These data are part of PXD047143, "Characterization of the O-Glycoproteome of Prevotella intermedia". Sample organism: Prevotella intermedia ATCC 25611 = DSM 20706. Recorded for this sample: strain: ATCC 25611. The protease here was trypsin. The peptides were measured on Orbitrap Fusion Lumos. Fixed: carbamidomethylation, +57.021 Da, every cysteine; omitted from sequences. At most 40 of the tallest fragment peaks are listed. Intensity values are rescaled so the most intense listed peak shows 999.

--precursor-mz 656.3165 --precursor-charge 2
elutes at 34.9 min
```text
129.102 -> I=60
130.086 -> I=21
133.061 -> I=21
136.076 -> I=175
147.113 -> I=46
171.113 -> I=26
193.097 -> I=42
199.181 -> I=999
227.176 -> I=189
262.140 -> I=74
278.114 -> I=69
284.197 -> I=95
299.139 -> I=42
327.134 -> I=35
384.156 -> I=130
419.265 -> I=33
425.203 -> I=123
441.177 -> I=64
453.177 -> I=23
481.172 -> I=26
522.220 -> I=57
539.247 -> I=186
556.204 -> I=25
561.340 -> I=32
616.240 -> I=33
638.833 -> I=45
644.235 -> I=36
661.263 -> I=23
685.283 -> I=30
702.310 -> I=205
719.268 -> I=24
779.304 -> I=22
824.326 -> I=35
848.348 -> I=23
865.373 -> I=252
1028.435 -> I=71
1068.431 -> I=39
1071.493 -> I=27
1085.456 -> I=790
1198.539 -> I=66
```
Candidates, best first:
* LIGYYYNYDK, firm
Calculated monoisotopic mass: 1310.6183 Da; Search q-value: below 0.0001; Observed mass: 1310.618 Da; Residues the ladder does not order: none
Marked peaks:
129.102 y1-H2O
130.086 y1-NH3
136.076 imm. Y
147.113 y1
171.113 int IG
199.181 a2
227.176 b2
262.140 y2
278.114 int YN
284.197 b3
299.139 int YY-CO
327.134 int YY
384.156 int GYY
425.203 y3
441.177 int YYN
522.220 y4-NH3
539.247 y4
556.204 int YNYD
685.283 y5-NH3
702.310 y5
848.348 y6-NH3
865.373 y6
1028.435 y7
1068.431 y8-NH3
1085.456 y8
1198.539 y9